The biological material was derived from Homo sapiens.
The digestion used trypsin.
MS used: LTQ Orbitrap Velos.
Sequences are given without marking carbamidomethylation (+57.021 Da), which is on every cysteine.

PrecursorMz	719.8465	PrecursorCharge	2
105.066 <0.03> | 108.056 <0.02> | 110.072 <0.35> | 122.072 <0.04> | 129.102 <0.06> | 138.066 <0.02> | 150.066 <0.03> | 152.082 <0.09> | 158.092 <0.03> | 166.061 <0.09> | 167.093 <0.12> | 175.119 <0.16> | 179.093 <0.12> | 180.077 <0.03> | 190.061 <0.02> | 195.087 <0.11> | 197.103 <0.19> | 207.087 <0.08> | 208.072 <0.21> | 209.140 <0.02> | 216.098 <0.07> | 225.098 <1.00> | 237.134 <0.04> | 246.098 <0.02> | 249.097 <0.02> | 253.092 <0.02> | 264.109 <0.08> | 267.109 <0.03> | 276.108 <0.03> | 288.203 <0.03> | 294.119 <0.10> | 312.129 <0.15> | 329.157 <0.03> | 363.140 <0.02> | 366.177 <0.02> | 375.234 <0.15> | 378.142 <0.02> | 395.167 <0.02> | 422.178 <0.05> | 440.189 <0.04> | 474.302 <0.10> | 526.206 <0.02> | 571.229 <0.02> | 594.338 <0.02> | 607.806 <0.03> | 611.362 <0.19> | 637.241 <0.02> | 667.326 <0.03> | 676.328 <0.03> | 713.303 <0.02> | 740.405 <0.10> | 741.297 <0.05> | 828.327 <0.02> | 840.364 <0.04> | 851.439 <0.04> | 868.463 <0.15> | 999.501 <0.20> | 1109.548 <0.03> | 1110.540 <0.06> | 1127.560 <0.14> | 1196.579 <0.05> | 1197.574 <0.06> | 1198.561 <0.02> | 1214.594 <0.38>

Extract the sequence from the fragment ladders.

The uncharged mass of the precursor at m/z 719.8465 (2+) is 1437.678 Da.

We read the y series from the C-terminus, starting from water plus a proton (19.018):
y1 175.119: +156.101 = R
y2 288.203: +113.084 = L/I
y3 375.234: +87.031 = S
y4 474.302: +99.068 = V
y5 611.362: +137.060 = H
y6 740.405: +129.043 = E
y7 868.463: +128.058 = Q
y8 999.501: +131.038 = M
y9 1127.560: +128.059 = Q
y10 1214.594: +87.034 = S
Step from the last y ion to MH+: 224.09 = possibly H + S (order not shown)

The b-ion series, read from the N-terminus, with a start of 1.007 (one proton):
b2 225.098: +224.091 = possibly H + S (order not shown)
b3 312.129: +87.031 = S
b4 440.189: +128.060 = Q
b5 571.229: +131.040 = M
b7 828.327: +257.098 = possibly A + W, or C(+57.02) + P, or E + Q (order not shown)

Sequence with mass gaps: [224.091]SQMQEHVSLR. L is written for L/I.

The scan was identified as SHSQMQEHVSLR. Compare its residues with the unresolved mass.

SH accounts for the 224.091 gap (calc. 224.091).
Its calculated mass is 1437.678 Da, and the precursor gives 1437.678.

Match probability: 0.99
Ion assignments: y1 175.12, y2 288.20, y3 375.23, y4 474.30, y5 611.36, y6 740.41, y7 868.46, y8 999.50, y9 1127.56, y10 1214.59, y10++ 607.81, y11++ 676.33, b2 225.10, b3 312.13, b4 440.19, b5 571.23, b7 828.33, y1-NH3 158.09, y5-NH3 594.34, y7-NH3 851.44, y9-H2O 1109.55, y9-NH3 1110.54, y10-H2O 1196.58, y10-NH3 1197.57, y11-H2O++ 667.33, b2-H2O 207.09, b3-H2O 294.12, b4-H2O 422.18, a2 197.10, int HV-CO 209.14, int SQ 216.10, int HV 237.13, int EH-H2O 249.10, int EH 267.11, int EHV 366.18, int QEH 395.17, int MQEH 526.21, imm(H) 110.07